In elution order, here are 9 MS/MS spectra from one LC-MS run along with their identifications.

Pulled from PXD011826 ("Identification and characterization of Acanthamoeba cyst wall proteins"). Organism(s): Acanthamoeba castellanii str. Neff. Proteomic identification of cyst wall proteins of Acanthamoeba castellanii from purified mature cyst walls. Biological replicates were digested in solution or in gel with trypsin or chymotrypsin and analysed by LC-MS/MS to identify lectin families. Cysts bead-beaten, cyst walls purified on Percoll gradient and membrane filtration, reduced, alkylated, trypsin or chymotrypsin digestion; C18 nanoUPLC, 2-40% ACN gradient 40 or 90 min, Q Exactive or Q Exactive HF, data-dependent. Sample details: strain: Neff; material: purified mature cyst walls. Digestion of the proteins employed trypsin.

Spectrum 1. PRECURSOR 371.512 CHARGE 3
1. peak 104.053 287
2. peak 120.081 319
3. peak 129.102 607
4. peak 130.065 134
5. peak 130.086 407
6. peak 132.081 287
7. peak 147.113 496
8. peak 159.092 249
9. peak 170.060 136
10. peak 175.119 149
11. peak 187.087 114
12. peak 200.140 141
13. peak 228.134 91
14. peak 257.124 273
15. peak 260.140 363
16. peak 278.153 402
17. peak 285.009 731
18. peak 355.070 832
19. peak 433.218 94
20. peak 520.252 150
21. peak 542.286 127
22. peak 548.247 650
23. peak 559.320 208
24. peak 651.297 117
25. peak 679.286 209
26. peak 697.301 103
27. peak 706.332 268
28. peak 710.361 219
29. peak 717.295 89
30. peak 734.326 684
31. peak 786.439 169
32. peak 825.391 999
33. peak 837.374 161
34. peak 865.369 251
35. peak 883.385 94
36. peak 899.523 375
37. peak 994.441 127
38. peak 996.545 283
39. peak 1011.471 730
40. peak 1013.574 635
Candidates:
1) TWDRFEMK, probability 99%
Calculated mass: 1111.5121 Da | Intensity explained: 49% | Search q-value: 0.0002 | Organism: Acanthamoeba castellanii | Precursor neutral mass: 1111.514 Da
Matched peaks:
y1 147.113
y2 278.153
y5 710.361
y6 825.391
y7 1011.471
b5 706.332
y1-H2O 129.102
y1-NH3 130.086
y7-NH3 994.441
a2 260.140
internal RFE 433.218
internal DRFE 548.247
imm. M 104.053
imm. F 120.081
imm. W 159.092

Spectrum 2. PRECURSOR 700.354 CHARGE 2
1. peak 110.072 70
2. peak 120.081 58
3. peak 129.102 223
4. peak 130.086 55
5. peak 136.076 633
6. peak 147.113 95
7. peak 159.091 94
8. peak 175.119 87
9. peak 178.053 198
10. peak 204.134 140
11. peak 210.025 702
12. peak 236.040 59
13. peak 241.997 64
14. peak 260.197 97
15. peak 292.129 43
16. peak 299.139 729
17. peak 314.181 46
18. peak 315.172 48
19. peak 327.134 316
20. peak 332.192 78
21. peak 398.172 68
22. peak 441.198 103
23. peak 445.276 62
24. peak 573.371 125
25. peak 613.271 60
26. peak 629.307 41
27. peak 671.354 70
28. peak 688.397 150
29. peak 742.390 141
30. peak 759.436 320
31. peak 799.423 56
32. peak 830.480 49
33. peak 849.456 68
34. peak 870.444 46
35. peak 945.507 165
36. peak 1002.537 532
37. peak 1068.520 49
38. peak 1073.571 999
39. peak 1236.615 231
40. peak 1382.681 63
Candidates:
1) YYAGWADKIQGK, probability 99%
Calculated mass: 1398.6932 Da | Intensity explained: 68% | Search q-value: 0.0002 | Organism: Acanthamoeba castellanii | Precursor neutral mass: 1398.693 Da
Matched peaks:
y1 147.113
y2 204.134
y3 332.192
y4 445.276
y5 573.371
y6 688.397
y7 759.436
y8 945.507
y9 1002.537
y10 1073.571
b2 327.134
b3 398.172
b9 1068.520
y1-H2O 129.102
y1-NH3 130.086
y3-H2O 314.181
a2 299.139
internal YAG 292.129
imm. Y 136.076
imm. W 159.091

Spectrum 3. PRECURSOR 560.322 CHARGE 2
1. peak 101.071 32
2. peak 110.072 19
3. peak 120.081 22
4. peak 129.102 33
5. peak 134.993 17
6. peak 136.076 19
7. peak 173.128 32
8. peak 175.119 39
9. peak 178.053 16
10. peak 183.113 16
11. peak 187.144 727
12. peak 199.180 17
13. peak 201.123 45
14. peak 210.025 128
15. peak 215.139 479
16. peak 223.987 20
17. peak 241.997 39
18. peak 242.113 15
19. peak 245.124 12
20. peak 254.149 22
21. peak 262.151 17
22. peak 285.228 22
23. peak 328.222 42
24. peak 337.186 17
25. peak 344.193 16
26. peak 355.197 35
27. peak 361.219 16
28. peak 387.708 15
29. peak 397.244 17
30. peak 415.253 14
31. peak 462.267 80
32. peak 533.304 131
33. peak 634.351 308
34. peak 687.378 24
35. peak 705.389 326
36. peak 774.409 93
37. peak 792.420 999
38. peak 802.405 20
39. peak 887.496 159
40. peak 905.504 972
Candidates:
1) TLLSATATVSR, probability 99%
Calculated mass: 1118.6295 Da | Intensity explained: 90% | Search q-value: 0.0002 | Organism: Acanthamoeba castellanii | Precursor neutral mass: 1118.629 Da
Matched peaks:
y1 175.119
y2 262.151
y3 361.219
y4 462.267
y5 533.304
y6 634.351
y7 705.389
y8 792.420
y9 905.504
b2 215.139
b3 328.222
b4 415.253
y2-NH3 245.124
y3-NH3 344.193
y7-H2O 687.378
y8-H2O 774.409
y8-H2O^2 387.708
y9-H2O 887.496
b4-H2O 397.244
a2 187.144
internal LS-CO 173.128
internal LS-H2O 183.113
internal LS 201.123

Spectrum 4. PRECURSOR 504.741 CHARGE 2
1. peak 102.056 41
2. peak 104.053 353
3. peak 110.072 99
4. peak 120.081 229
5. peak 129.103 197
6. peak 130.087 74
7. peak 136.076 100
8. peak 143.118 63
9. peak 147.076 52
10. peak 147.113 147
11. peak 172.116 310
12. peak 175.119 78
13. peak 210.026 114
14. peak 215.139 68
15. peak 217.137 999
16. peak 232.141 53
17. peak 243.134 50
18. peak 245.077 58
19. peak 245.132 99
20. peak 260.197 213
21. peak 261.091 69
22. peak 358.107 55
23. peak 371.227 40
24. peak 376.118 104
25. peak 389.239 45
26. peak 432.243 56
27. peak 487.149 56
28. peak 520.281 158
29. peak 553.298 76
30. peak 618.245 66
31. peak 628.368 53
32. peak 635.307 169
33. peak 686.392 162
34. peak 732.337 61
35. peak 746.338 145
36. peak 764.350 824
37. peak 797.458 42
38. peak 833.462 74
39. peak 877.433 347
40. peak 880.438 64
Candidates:
1) MIEDMELK, probability 99%
Calculated mass: 1007.4668 Da | Intensity explained: 70% | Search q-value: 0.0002 | Precursor neutral mass: 1007.467 Da
Matched peaks:
y1 147.113
y2 260.197
y3 389.239
y4 520.281
y5 635.307
y6 764.350
y7 877.433
b2 245.132
y1-H2O 129.103
y1-NH3 130.087
y3-H2O 371.227
y6-H2O 746.338
a2 217.137
internal IE-CO 215.139
internal IE 243.134
internal ED 245.077
internal ME 261.091
internal EDM-H2O 358.107
internal EDM 376.118
imm. E 102.056
imm. M 104.053

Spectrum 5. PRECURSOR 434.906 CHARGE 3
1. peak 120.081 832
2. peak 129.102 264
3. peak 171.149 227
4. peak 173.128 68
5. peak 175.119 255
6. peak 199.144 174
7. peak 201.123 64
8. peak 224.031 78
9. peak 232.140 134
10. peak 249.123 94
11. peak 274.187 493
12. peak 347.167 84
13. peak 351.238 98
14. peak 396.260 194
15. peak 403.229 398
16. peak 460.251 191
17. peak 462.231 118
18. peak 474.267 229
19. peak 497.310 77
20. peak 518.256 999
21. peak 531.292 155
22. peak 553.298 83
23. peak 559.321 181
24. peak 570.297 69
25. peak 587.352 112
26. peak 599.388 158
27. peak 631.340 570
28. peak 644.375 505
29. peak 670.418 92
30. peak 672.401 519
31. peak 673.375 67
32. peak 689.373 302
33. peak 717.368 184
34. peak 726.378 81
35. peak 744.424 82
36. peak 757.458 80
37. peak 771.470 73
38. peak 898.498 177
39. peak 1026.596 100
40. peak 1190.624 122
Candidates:
1) FEKGPLLDEVR, probability 99%
Calculated mass: 1301.6980 Da | Intensity explained: 49% | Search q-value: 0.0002 | Organism: Acanthamoeba castellanii | Precursor neutral mass: 1301.696 Da
Matched peaks:
y1 175.119
y2 274.187
y3 403.229
y4 518.256
y5 631.340
y6 744.424
y8 898.498
y9 1026.596
b4 462.231
a2 249.123
internal KGPL 396.260
imm. F 120.081
Looks chimeric with: LDRQGFLAEVR (3+, m/z 435.24): y4 474.267, b5 570.297, y5 587.352, b6 717.368, y10 1190.624

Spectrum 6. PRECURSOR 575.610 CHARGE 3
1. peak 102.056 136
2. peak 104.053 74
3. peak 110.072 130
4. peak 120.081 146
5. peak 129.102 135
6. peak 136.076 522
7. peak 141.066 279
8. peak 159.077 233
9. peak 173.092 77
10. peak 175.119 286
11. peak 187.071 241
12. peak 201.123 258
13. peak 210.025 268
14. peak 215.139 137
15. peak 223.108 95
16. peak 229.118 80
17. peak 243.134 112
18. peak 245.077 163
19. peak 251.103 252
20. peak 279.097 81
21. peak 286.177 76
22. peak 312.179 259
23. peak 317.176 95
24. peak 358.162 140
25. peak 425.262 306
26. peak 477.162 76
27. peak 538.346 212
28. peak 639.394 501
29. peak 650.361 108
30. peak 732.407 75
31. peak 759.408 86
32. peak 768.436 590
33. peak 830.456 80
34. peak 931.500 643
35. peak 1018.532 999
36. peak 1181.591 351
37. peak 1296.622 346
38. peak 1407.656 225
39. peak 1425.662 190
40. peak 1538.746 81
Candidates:
1) ADIEDYSYETLLHR, probability 99%
Calculated mass: 1723.8053 Da | Intensity explained: 83% | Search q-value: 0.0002 | Organism: Acanthamoeba castellanii | Precursor neutral mass: 1723.808 Da
Matched peaks:
y1 175.119
y2 312.179
y3 425.262
y4 538.346
y5 639.394
y6 768.436
y7 931.500
y8 1018.532
y9 1181.591
y10 1296.622
y11 1425.662
y12 1538.746
b2 187.071
y11-H2O 1407.656
a2 159.077
internal DI-CO 201.123
internal TL 215.139
internal YS-CO 223.108
internal DI 229.118
internal IE 243.134
internal ED 245.077
internal YS 251.103
internal DY 279.097
internal DIE 358.162
imm. E 102.056
imm. H 110.072
imm. Y 136.076

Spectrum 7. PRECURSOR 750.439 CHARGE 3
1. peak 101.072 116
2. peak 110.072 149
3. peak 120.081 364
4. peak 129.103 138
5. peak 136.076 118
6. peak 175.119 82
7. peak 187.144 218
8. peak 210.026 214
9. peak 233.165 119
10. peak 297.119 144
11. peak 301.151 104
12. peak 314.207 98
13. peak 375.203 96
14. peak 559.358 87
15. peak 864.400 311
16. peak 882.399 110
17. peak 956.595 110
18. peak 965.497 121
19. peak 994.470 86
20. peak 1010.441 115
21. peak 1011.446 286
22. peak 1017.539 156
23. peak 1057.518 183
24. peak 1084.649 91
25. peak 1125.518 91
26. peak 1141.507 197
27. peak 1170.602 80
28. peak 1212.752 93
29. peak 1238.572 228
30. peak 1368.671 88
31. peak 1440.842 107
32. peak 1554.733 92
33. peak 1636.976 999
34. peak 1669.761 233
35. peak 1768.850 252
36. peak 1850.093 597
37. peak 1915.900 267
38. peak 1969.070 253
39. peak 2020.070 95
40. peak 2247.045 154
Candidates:
1) VSNVGGVPVLDKQGQLVGIITR, probability 90%
Calculated mass: 2248.2903 Da | Intensity explained: 31% | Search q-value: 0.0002 | Organism: Acanthamoeba castellanii | Precursor neutral mass: 2248.295 Da
Matched peaks:
y1 175.119
y5 559.358
y9 956.595
y10 1084.649
y11 1212.752
y15 1636.976
y18 1850.093
b3 301.151
imm. Q 101.072
Looks chimeric with: IDHAVGNVHNLIEQIDYVAK (3+, m/z 750.06): y8 965.497, b10 1057.518, b11 1170.602, y18 2020.070

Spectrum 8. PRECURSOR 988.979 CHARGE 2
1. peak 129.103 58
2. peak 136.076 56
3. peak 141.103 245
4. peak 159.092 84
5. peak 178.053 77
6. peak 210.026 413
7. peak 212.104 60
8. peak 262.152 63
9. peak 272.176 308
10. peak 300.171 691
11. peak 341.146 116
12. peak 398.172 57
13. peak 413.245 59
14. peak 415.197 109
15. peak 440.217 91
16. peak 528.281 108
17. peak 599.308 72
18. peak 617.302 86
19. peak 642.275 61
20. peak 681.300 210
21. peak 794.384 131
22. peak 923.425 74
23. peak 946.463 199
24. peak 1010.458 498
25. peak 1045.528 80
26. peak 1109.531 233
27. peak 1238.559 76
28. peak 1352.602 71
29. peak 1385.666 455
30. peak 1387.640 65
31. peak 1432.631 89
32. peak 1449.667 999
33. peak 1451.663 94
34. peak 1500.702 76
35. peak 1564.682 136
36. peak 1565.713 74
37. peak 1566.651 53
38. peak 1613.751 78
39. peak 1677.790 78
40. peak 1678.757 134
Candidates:
1) IWLDPNEVSEISM(ox)ANSR, probability 90%
Calculated mass: 1975.9309 Da | Intensity explained: 76% | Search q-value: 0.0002 | Organism: Acanthamoeba castellanii | Precursor neutral mass: 1975.943 Da
Matched peaks:
y2 262.152
y6 681.300
y7 794.384
y8 923.425
y9 1010.458
y10 1109.531
y11 1238.559
y12 1352.602
y13 1449.667
y14 1564.682
y15 1677.790
b2 300.171
b4 528.281
y6-CH4SO 617.302
y9-CH4SO 946.463
y10-CH4SO 1045.528
y13-CH4SO 1385.666
y13-NH3 1432.631
y14-CH4SO 1500.702
a2 272.176
internal PN 212.104
internal PNE 341.146
internal WLD 415.197
internal LDPN 440.217
imm. W 159.092

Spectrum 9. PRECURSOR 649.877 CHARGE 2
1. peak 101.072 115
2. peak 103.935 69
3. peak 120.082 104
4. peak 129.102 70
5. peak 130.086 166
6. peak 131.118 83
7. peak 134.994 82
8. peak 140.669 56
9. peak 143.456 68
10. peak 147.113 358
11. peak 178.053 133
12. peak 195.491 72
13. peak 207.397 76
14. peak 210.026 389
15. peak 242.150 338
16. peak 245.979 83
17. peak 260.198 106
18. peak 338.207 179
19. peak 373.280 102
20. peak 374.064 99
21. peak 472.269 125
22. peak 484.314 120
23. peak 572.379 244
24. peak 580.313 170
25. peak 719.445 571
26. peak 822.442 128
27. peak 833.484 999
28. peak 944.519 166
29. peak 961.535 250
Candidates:
1) (pyro)-QILQNFAQILK, probability 99%
Calculated mass: 1297.7394 Da | Intensity explained: 74% | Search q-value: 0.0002 | Organism: Acanthamoeba castellanii | Precursor neutral mass: 1297.739 Da
Matched peaks:
y1 147.113
y2 260.198
y3 373.280
y5 572.379
y6 719.445
y7 833.484
y8 961.535
b3 338.207
b5 580.313
y1-H2O 129.102
y1-NH3 130.086
y4-NH3 484.314
y8-NH3 944.519
internal LQ 242.150
imm. Q 101.072
imm. F 120.082